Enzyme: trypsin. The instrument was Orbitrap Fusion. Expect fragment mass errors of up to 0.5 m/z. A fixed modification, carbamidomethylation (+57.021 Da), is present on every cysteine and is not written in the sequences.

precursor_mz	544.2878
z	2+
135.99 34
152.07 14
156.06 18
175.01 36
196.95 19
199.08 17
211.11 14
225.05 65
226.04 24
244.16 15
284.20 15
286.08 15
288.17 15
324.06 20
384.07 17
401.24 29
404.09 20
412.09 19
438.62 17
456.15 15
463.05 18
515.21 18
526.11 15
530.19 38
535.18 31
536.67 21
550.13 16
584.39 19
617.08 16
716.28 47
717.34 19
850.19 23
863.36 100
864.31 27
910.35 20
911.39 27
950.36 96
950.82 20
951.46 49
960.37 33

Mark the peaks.
y(1): 175.01
a(2): 196.95
b(2): 225.05
y(2): 288.17
y(3)-NH3: 384.07
y(3): 401.24
y(4): 530.19
parent-H2O++: 535.18
y(5): 716.28
y(5) 13C: 717.34
y(6): 863.36
y(6) 13C: 864.31
y(7): 950.36

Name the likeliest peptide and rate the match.
HSFWELLR
Match confidence: high

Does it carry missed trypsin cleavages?
No site was missed.